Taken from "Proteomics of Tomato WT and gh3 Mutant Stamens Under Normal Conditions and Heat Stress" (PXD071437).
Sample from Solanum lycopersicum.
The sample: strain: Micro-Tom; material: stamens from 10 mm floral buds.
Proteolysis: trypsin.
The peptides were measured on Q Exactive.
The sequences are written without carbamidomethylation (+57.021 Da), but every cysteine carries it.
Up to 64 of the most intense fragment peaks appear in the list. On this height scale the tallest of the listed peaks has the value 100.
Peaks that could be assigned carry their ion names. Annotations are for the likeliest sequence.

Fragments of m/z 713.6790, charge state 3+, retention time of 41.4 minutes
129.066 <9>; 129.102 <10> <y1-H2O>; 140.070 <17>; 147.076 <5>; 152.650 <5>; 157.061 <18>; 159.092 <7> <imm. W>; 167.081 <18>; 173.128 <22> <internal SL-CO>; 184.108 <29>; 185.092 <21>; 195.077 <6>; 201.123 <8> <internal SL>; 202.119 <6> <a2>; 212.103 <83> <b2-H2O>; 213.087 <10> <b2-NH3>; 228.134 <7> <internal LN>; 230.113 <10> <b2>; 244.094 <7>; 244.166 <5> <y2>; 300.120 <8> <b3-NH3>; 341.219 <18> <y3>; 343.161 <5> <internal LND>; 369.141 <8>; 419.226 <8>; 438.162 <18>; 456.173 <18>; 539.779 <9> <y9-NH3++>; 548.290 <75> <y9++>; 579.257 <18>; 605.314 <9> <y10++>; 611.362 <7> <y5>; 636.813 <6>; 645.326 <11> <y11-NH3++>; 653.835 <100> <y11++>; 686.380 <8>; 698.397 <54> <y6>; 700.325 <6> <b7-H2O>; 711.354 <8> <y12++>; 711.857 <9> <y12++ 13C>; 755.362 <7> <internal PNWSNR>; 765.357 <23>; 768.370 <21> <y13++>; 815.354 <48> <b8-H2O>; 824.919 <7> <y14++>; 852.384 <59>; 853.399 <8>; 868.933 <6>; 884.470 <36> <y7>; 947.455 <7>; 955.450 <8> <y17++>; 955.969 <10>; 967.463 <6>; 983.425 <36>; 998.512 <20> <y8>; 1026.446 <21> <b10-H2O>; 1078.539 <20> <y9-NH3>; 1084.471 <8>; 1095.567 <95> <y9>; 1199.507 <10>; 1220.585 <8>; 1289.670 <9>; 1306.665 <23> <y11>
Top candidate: QTSSSLNDPNPNWSNRPPK
Reliability: almost certain, 99%
Alternatives: none
PTMs: none
Chemical formula: C90H139N29O32
Error: +0.5 ppm
Bonds covered: 13 of 18